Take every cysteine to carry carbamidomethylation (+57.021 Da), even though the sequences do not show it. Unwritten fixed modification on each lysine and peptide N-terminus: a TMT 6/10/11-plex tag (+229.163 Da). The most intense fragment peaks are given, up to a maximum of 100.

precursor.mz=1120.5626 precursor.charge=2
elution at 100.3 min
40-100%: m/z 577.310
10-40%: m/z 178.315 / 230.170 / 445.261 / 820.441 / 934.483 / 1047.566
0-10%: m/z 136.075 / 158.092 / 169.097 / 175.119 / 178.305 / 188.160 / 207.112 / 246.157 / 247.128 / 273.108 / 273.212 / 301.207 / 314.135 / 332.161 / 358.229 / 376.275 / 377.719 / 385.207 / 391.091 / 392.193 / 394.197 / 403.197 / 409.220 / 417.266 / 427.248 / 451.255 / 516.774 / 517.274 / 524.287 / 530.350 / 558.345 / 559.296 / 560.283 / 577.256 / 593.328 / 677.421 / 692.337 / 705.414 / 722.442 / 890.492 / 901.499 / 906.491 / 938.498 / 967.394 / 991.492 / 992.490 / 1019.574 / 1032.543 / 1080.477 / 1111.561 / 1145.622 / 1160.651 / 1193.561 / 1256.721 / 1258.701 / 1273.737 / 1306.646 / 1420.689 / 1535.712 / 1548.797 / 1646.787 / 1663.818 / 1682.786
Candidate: AGSIFDNILICDDPAYAR [near certain, 99%]
Modified residues: only the fixed ones
Error: -1.8 ppm
Residues whose order the peaks leave open: C11-D12, P14-A15
Marked peaks: 136.075 -> Imm-Y; 158.092 -> y1-NH3+; 169.097 -> int(PA); 175.119 -> y1+; 230.170 -> tag ion; 246.157 -> y2+; 273.212 -> a1+; 301.207 -> b1+; 332.161 -> int(PAY); 358.229 -> b2+; 391.091 -> int(CDD); 392.193 -> y3-NH3+; 403.197 -> int(PAYA); 409.220 -> y3+; 417.266 -> a3+; 427.248 -> b3-H2O+; 445.261 -> b3+; 530.350 -> a4+; 558.345 -> b4+; 560.283 -> y5-NH3+; 577.310 -> y5+; 677.421 -> a5+; 692.337 -> y6+; 705.414 -> b5+; 820.441 -> b6+; 906.491 -> a7+; 934.483 -> b7+; 967.394 -> y8+; 1019.574 -> a8+; 1047.566 -> b8+; 1080.477 -> y9+; 1111.561 -> precursor-H2O++; 1160.651 -> b9+; 1193.561 -> y10+; 1256.721 -> b10-NH3+; 1273.737 -> b10+; 1306.646 -> y11+; 1420.689 -> y12+; 1535.712 -> y13+; 1548.797 -> b12+; 1646.787 -> b13-NH3+; 1663.818 -> b13+; 1682.786 -> y14+

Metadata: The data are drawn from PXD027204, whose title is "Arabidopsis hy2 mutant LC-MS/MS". Species of origin: Arabidopsis thaliana. The sample: strain: Col-4; material: seedlings; genotype: wild type; medium: half-strength Murashige and Skoog, 1% sucrose, agar; fraction: 5. The proteins had been digested by trypsin. Instrument and fragmentation method: Orbitrap Fusion Lumos, HCD.